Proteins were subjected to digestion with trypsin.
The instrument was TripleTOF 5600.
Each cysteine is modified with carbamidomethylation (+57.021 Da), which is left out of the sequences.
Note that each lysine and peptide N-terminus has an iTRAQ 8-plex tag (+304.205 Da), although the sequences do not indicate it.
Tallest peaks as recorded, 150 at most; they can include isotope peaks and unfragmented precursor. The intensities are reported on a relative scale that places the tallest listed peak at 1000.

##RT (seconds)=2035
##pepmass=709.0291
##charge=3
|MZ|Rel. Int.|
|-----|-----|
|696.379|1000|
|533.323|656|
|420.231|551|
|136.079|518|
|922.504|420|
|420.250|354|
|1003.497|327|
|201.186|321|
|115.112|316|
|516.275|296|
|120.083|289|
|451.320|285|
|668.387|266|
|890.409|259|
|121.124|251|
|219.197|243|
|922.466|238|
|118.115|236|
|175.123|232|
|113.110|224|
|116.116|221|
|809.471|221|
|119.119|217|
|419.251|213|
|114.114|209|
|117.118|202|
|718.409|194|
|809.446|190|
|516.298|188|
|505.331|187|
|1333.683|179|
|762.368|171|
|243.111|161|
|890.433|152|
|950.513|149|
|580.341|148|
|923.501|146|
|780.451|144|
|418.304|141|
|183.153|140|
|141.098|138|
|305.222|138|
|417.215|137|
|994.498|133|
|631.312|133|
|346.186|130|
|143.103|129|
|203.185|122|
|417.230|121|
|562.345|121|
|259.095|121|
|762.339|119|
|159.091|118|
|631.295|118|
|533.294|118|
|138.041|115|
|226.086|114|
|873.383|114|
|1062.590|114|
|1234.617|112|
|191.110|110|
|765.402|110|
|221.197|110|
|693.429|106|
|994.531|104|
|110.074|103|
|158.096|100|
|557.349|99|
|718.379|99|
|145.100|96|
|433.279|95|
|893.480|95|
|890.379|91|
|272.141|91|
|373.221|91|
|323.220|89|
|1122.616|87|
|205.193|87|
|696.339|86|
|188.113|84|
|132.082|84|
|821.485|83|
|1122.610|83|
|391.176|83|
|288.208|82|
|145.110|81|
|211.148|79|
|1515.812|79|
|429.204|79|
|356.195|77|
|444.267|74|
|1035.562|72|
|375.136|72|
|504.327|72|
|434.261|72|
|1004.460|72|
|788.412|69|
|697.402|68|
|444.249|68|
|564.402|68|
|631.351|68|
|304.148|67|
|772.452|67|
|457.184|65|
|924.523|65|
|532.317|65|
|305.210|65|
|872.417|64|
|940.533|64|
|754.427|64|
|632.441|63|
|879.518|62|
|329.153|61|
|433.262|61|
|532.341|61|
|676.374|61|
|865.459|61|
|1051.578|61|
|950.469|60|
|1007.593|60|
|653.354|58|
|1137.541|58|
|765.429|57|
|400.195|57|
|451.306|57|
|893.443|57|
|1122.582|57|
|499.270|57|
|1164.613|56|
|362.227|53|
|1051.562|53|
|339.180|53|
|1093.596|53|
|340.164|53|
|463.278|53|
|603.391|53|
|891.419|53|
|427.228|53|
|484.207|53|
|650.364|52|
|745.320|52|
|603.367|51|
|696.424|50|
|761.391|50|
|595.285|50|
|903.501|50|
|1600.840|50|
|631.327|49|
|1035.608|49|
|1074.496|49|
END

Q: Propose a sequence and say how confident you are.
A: DLYINQAIQMDVAGNR
How sure: confident

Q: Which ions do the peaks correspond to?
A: 696.379 b3, 533.323 b2, 420.231 b1, 1003.497 y9, 115.112 tag reporter, 668.387 a3, 890.409 y8, 118.115 tag reporter, 113.110 tag reporter, 116.116 tag reporter, 809.471 b4, 119.119 tag reporter, 114.114 tag reporter, 117.118 tag reporter, 516.298 y5, 505.331 a2, 762.368 y7, 417.215 y4, 631.312 y6, 346.186 y3, 873.383 y8-NH3, 1122.610 b7, 356.195 internal INQ, 305.210 intact tag, 872.417 y8-H2O, 329.153 y3-NH3, 1051.578 b6, 400.195 y4-NH3, 499.270 y5-NH3, 891.419 y8 13C, 427.228 internal INQA, 745.320 y7-NH3

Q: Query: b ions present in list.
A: b1, b2, b3, b4, b6 and b7.

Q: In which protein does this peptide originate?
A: 40S ribosomal protein S7 (Ahy_A04g017107, A0A445DA11), residues 108 to 123; it is shared, with other genes numbering 2.